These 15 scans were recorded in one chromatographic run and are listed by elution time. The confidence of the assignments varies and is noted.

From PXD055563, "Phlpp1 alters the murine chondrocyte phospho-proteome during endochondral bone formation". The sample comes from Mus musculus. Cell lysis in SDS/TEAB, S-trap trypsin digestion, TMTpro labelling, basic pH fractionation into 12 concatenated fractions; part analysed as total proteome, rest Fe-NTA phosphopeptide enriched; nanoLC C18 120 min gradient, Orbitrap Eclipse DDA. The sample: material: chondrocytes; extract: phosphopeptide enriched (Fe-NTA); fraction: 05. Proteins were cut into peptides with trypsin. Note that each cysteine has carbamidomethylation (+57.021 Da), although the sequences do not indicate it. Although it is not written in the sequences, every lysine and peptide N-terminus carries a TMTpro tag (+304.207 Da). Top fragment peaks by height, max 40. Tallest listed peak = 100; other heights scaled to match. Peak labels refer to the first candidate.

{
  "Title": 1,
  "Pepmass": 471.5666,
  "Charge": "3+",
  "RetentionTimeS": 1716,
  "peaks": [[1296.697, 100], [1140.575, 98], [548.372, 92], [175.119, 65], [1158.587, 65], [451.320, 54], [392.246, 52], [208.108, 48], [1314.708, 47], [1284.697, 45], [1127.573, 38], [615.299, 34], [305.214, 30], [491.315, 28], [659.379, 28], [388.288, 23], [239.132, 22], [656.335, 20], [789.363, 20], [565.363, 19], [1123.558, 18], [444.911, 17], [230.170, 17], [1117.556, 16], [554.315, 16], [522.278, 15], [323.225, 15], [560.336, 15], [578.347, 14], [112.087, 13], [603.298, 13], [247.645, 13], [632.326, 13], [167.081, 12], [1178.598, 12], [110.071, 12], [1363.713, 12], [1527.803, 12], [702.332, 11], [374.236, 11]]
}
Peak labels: 175.119 y1 | 247.645 y3(2+) | 392.246 b1 | 491.315 b2 | 578.347 b3 | 239.132 y3-NH3(2+) | 560.336 b3-H2O | 112.087 imm R-NH3 | 305.214 tag ion
Top hit: SVSSSS[+79.9663]YRR
Estimated confidence: 50%
Alternatives: SVSSS[+79.9663]SYRR, probability 25%; SVSS[+79.9663]SSYRR, probability 15%

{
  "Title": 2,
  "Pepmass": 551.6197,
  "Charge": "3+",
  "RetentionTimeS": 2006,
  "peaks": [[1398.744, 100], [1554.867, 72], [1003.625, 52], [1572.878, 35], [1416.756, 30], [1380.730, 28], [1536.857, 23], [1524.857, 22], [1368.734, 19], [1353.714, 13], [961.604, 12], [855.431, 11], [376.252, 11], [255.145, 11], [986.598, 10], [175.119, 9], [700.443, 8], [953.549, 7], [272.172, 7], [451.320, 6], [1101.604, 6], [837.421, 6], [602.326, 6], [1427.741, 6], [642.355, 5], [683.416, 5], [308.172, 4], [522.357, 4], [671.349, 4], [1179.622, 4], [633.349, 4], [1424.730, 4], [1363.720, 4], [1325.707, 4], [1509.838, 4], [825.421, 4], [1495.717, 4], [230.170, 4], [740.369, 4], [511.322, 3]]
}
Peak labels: 175.119 y1 | 272.172 y2 | 602.326 y6 | 376.252 b1 | 700.443 b4 | 255.145 y2-NH3 | 671.349 y7-H3PO4 | 855.431 y9-H3PO4 | 1179.622 y12-H3PO4 | 683.416 b4-NH3 | 953.549 b7-H3PO4 | 642.355 b11-H3PO4(2+)
Top hit: APARPSS[+79.9663]ASATPR
Estimated confidence: 75%
Alternatives: APARPS[+79.9663]SASATPR, probability 10%; APARPSSASAT[+79.9663]PR, probability 5%; APARPSSAS[+79.9663]ATPR, probability 5%

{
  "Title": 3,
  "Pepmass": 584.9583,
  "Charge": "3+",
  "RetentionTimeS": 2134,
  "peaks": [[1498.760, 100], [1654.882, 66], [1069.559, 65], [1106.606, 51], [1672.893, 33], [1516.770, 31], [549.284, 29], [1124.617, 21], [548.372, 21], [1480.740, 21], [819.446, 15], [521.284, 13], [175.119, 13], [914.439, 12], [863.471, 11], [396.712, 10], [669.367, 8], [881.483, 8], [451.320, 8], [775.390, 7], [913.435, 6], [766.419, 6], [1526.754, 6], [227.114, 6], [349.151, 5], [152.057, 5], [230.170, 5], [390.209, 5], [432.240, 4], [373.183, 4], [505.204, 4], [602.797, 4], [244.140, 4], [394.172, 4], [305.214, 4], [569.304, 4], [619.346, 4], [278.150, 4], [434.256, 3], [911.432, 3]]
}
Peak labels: 175.119 y1 | 390.209 y3 | 602.797 y10(2+) | 434.256 b1 | 549.284 b2 | 396.712 b4(2+) | 373.183 y3-NH3 | 569.304 y5-NH3 | 669.367 y6-H3PO4 | 766.419 y7-H3PO4 | 863.471 y8-H3PO4 | 432.240 y8-H3PO4(2+) | 1106.606 y10-H3PO4 | 775.390 b4-NH3 | 1069.559 b7-H3PO4 | 521.284 a2 | 305.214 tag ion
Top hit: EDSRPPT[+79.9663]PVSQR
Estimated confidence: 99%

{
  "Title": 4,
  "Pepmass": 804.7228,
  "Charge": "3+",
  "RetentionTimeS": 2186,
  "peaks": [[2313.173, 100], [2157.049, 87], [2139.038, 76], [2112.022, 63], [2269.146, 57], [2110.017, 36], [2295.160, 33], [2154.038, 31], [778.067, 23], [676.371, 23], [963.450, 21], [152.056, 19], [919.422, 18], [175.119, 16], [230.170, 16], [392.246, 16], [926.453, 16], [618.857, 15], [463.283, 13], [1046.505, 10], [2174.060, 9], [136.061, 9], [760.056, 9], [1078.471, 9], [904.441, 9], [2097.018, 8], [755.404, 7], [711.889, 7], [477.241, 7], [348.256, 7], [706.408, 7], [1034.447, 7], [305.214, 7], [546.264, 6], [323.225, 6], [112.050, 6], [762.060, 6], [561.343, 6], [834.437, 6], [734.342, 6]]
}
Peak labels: 175.119 y1 | 477.241 y4 | 392.246 b1 | 463.283 b2 | 561.343 b5(2+) | 618.857 b6(2+) | 676.371 b7(2+) | 711.889 b8(2+) | 755.404 b9(2+) | 834.437 b11(2+) | 546.264 y5-H3PO4 | 734.342 y7-H3PO4 | 963.450 y10-H3PO4 | 1078.471 y11-H3PO4 | 926.453 y15-H3PO4(2+) | 305.214 tag ion
Top hit: SAPKEDDASASTS[+79.9663]QSSR
Estimated confidence: 80%
Alternatives: SAPKEDDASASTSQSS[+79.9663]R, probability 5%; none of these, probability 15%

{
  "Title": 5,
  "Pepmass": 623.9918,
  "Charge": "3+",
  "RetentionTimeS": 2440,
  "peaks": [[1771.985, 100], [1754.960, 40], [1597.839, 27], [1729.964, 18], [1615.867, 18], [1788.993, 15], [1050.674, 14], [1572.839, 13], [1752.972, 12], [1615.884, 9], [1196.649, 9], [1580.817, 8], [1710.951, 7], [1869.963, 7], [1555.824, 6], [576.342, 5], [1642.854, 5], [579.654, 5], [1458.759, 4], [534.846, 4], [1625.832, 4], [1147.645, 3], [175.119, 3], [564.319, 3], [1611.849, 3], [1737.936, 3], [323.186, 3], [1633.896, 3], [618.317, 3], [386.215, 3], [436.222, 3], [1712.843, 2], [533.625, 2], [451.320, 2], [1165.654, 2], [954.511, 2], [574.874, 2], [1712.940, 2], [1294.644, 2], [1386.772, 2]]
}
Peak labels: 175.119 y1 | 386.215 y3 | 564.319 y11(2+) | 576.342 b2 | 954.511 y9-NH3 | 1196.649 y12-H3PO4 | 323.186 b3-H3PO4(2+) | 1386.772 b11-H3PO4 | 618.317 precursor-NH3(3+) | 1869.963 precursor
Top hit: RDS[+79.9663]GVGASLTRPNR
Estimated confidence: 90%

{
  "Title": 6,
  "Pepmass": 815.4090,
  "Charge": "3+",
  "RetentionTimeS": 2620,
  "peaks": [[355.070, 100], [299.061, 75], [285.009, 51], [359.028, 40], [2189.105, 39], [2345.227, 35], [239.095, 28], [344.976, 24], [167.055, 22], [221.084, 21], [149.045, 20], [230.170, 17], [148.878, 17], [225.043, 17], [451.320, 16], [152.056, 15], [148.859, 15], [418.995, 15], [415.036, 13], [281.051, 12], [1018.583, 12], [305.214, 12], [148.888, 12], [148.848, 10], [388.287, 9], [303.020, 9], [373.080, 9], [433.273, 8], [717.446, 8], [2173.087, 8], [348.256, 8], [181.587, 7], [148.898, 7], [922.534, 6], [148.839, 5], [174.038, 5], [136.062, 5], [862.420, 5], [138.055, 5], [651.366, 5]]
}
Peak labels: 451.320 y1 | 433.273 b1 | 862.420 b5 | 305.214 tag ion
Top hit: QAENDS[+79.9663]SNDDKTK
Estimated confidence: 55%
Alternatives: QAENDSS[+79.9663]NDDKTK, probability 25%; QAENDSSNDDKT[+79.9663]K, probability 10%

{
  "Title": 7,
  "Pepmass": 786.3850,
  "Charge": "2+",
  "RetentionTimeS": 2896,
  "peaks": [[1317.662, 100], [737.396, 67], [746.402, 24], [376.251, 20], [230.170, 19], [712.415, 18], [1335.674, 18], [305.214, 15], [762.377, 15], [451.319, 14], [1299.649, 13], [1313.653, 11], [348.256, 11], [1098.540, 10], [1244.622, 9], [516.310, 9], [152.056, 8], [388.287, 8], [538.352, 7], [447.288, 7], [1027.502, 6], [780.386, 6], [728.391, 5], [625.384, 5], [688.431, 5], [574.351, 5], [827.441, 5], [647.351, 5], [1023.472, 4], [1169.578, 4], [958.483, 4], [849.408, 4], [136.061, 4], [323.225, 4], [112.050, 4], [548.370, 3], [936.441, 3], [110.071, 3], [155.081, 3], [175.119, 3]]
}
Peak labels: 451.319 y1 | 538.352 y2 | 625.384 y3 | 712.415 y4 | 827.441 y5 | 958.483 y6 | 376.251 b1 | 447.288 b2 | 1027.502 y7-H3PO4 | 1098.540 y8-H3PO4 | 516.310 b3-H3PO4 | 647.351 b4-H3PO4 | 762.377 b5-H3PO4 | 849.408 b6-H3PO4 | 936.441 b7-H3PO4 | 1023.472 b8-H3PO4 | 348.256 a1 | 737.396 precursor-H3PO4(2+) | 305.214 tag ion
Top hit: AAS[+79.9663]MDSSSK
Estimated confidence: 99%

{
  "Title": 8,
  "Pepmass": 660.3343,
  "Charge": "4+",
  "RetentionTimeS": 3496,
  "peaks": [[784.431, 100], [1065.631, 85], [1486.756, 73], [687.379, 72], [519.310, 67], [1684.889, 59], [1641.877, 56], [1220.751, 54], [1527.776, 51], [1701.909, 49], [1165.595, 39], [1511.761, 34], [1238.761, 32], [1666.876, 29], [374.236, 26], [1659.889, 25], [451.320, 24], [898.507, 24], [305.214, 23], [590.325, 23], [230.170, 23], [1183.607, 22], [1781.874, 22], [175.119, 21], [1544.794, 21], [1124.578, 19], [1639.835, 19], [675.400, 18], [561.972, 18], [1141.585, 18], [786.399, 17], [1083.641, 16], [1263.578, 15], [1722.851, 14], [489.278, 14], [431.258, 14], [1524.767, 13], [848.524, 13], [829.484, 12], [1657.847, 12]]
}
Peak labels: 175.119 y1 | 489.278 y5 | 590.325 y6 | 687.379 y7 | 784.431 y8 | 675.400 b4-H3PO4 | 1657.847 b14-H3PO4 | 1183.607 b22-H3PO4(2+) | 305.214 tag ion
Top hit: TLSS[+79.9663]PSNRPSGEASVPPTSAVGR
Estimated confidence: 35%
Alternatives: TLS[+79.9663]SPSNRPSGEASVPPTSAVGR, probability 25%; T[+79.9663]LSSPSNRPSGEASVPPTSAVGR, probability 20%; none of these, probability 20%

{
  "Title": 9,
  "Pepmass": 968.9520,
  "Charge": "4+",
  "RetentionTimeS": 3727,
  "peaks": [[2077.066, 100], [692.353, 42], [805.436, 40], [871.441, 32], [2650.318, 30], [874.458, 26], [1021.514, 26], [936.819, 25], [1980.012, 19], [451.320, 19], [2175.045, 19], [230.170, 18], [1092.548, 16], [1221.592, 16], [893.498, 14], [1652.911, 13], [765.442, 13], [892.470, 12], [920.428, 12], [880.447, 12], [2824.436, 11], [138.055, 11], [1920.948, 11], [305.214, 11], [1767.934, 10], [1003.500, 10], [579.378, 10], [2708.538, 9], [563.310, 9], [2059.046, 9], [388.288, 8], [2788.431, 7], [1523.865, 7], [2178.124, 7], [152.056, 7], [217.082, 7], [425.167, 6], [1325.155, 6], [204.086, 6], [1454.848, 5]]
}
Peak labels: 451.320 y1 | 579.378 y2 | 765.442 y4 | 893.498 y6 | 1454.848 y8 | 2175.045 y14 | 563.310 b3 | 692.353 b4 | 805.436 b5 | 892.470 b6 | 1021.514 b7 | 1092.548 b8 | 1221.592 b9 | 1523.865 y9-H3PO4 | 1652.911 y10-H3PO4 | 1767.934 y11-H3PO4 | 1980.012 y13-H3PO4 | 2077.066 y14-H3PO4 | 2178.124 y15-H3PO4 | 874.458 b6-H2O | 1003.500 b7-H2O | 217.082 int. SE | 425.167 int. PPDD | 305.214 tag ion
Top hit: GNSELSEAENM[+15.9949]DTPPDDES[+79.9663]KEGAGEQK
Estimated confidence: 98%

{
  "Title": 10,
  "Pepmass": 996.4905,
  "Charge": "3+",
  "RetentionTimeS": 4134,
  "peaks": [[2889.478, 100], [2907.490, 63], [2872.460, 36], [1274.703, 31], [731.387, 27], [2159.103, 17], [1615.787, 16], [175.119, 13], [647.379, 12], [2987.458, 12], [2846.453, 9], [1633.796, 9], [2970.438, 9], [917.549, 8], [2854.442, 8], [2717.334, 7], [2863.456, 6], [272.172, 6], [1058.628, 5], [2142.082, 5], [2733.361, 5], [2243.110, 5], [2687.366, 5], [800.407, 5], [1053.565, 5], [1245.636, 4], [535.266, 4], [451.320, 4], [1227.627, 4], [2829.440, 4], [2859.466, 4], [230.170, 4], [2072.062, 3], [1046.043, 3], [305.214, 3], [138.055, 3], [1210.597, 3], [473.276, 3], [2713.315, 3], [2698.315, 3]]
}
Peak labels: 175.119 y1 | 535.266 y4 | 731.387 y6 | 647.379 b3 | 473.276 b6(2+) | 1058.628 b7 | 1274.703 b9 | 800.407 y7-H3PO4 | 1053.565 y9-H3PO4 | 1227.627 y11-H3PO4 | 1615.787 y15-H3PO4 | 2243.110 y21-H3PO4 | 2072.062 b17-H2O | 2159.103 b18-H3PO4 | 2987.458 precursor | 305.214 tag ion
Top hit: RADANLLTDTGTESSPRS[+79.9663]PVCSLR
Estimated confidence: 85%
Alternatives: none of these, probability 15%

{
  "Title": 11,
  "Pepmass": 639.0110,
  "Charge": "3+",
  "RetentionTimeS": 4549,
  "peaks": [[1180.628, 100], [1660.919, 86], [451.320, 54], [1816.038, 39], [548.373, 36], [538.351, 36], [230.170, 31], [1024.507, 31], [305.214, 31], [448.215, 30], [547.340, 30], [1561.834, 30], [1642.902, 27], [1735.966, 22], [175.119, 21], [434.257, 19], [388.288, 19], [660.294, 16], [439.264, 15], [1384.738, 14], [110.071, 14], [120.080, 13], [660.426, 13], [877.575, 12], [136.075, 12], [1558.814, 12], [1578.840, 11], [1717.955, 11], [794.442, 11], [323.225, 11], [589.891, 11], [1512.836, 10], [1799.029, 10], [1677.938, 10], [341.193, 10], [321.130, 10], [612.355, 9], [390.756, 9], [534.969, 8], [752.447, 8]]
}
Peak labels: 451.320 y1 | 538.351 y2 | 752.447 y4 | 439.264 b5-H3PO4(2+) | 1180.628 b8-H3PO4 | 120.080 imm F | 305.214 tag ion
Top hit: RISFS[+79.9663]TSDVSK
Estimated confidence: 75%
Alternatives: RIS[+79.9663]FSTSDVSK, probability 20%

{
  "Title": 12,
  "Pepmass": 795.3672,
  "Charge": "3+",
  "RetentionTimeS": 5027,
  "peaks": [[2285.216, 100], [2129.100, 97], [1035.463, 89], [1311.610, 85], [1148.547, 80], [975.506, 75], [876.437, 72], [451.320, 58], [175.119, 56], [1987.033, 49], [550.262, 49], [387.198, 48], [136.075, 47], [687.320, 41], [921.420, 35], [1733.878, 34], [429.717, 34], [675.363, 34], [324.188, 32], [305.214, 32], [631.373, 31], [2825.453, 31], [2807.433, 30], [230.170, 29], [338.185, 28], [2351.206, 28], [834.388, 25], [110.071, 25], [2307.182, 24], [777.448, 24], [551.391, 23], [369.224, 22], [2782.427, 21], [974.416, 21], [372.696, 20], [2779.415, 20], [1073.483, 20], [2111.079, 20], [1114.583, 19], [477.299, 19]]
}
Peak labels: 175.119 y1 | 387.198 y3 | 550.262 y4 | 687.320 y5 | 834.388 y6 | 921.420 y7 | 1035.463 y8 | 1148.547 y9 | 1311.610 y10 | 477.299 b2 | 974.416 b6 | 1073.483 b7 | 675.363 b4-H3PO4 | 876.437 b6-H3PO4 | 975.506 b7-H3PO4 | 110.071 imm H | 136.075 imm Y | 305.214 tag ion
Top hit: TAS[+79.9663]ESNVYLNSFHYPDR
Estimated confidence: 90%
Alternatives: TASES[+79.9663]NVYLNSFHYPDR, probability 5%

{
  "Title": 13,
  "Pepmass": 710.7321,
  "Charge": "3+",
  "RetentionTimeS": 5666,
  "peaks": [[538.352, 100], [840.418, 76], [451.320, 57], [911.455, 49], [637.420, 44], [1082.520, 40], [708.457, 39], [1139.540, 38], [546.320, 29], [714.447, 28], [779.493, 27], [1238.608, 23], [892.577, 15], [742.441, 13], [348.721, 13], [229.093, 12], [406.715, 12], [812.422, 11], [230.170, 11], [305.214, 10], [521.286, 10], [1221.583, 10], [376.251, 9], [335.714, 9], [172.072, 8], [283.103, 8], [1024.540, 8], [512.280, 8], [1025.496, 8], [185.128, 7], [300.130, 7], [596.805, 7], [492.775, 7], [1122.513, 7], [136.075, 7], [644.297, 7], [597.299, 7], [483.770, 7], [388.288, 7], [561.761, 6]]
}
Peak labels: 451.320 y1 | 538.352 y2 | 637.420 y3 | 708.457 y4 | 779.493 y5 | 892.577 y6 | 376.251 b1 | 644.297 b3 | 840.418 b5 | 911.455 b6 | 1025.496 b7 | 1082.520 b8 | 1139.540 b9 | 1238.608 b10 | 546.320 b3-H3PO4 | 742.441 b5-H3PO4 | 1122.513 b9-NH3 | 1221.583 b10-NH3 | 812.422 a5 | 172.072 int. NG | 185.128 int. LA | 229.093 int. NGG | 300.130 int. ANGG | 305.214 tag ion
Top hit: ATS[+79.9663]PVANGGVLAAVSK
Estimated confidence: 85%
Alternatives: AT[+79.9663]SPVANGGVLAAVSK, probability 10%

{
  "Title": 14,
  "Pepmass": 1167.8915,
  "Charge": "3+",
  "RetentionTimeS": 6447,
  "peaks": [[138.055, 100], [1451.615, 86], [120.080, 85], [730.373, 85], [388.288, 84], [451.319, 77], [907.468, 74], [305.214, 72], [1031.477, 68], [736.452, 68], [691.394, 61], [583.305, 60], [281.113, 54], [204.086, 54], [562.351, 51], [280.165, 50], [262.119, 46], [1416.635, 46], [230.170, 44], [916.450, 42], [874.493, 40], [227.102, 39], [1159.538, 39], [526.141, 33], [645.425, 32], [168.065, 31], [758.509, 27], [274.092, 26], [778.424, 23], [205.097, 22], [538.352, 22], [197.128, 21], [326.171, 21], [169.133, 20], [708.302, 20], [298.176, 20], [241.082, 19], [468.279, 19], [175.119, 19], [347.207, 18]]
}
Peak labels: 451.319 y1 | 538.352 y2 | 736.452 y4 | 468.279 b1 | 583.305 b2 | 730.373 b3 | 916.450 b4 | 1031.477 b5 | 1159.538 b6 | 1416.635 b8 | 280.165 int. PVT-H2O | 298.176 int. PVT | 326.171 int. EPV | 120.080 imm F | 305.214 tag ion
Top hit: YDFWDQQEPVTVAPEVDTSSS[+79.9663]PTSK
Estimated confidence: 65%
Alternatives: YDFWDQQEPVTVAPEVDTSS[+79.9663]SPTSK, probability 10%; YDFWDQQEPVTVAPEVDTS[+79.9663]SSPTSK, probability 5%; YDFWDQQEPVTVAPEVDT[+79.9663]SSSPTSK, probability 5%

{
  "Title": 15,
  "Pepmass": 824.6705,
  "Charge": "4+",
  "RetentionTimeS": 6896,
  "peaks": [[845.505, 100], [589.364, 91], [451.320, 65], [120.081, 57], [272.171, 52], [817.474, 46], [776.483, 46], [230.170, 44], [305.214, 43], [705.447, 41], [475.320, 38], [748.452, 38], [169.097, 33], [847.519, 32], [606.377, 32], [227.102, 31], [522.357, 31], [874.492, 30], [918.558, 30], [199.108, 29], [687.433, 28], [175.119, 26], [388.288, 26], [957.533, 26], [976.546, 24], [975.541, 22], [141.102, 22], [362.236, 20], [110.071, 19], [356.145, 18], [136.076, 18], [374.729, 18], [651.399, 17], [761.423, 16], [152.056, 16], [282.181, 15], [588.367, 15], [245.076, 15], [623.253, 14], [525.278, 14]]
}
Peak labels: 175.119 y1 | 272.171 y2 | 623.253 y5 | 362.236 b1 | 475.320 b2 | 589.364 b3 | 817.474 b5 | 874.492 b6 | 975.541 b7 | 525.278 y5-H3PO4 | 957.533 b7-H2O | 282.181 int. PAL | 120.081 imm F | 305.214 tag ion | 976.546 b7 13C
Top hit: GLNLDGTPALSTLGGFS[+79.9663]PASKPSS[+79.9663]PR
Estimated confidence: 45%
Alternatives: GLNLDGTPALSTLGGFSPAS[+79.9663]KPSS[+79.9663]PR, probability 15%; GLNLDGTPALS[+79.9663]TLGGFSPASKPSS[+79.9663]PR, probability 10%; GLNLDGTPALSTLGGFS[+79.9663]PASKPS[+79.9663]SPR, probability 5%; none of these, probability 25%